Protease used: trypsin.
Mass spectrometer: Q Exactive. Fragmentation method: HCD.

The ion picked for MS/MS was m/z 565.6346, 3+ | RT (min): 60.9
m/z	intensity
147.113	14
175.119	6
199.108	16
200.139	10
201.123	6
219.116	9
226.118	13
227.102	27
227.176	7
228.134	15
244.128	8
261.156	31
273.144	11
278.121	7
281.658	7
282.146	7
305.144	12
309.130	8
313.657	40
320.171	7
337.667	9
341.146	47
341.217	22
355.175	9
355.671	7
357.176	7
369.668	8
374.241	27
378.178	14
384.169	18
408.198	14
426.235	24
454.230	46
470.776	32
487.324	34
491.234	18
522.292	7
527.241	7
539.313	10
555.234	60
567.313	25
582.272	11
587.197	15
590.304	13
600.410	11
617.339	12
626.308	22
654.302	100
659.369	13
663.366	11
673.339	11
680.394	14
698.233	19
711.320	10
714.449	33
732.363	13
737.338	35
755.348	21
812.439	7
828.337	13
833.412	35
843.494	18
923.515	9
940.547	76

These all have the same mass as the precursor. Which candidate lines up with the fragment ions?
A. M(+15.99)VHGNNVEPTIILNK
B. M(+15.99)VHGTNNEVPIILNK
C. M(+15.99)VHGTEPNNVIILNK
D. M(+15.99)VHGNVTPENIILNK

M(+15.99)VHGNVTPENIILNK, listed as D.

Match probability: 0.98
Peak annotations: 147.113 -> y1, 261.156 -> y2, 374.241 -> y3, 487.324 -> y4, 600.410 -> y5, 714.449 -> y6, 843.494 -> y7, 940.547 -> y8, 470.776 -> y8^2, 384.169 -> b3, 555.234 -> b5, 278.121 -> b5^2, 654.302 -> b6, 755.348 -> b7, 378.178 -> b7^2, 244.128 -> y2-17, 923.515 -> y8-17, 320.171 -> b3-64, 491.234 -> b5-64, 590.304 -> b6-64, 737.338 -> b7-18, 369.668 -> b7-17^2, 219.116 -> a2, 527.241 -> a5, 626.308 -> a6, 199.108 -> internal TP, 200.139 -> internal NI-28, 201.123 -> internal VT, 227.102 -> internal PE, 227.176 -> internal II, 228.134 -> internal NI, 309.130 -> internal HGN, 341.146 -> internal PEN, 341.217 -> internal NII, 357.176 -> internal ENI, 408.198 -> internal VHGN, 454.230 -> internal PENI, 567.313 -> internal PENII, 680.394 -> internal PENIIL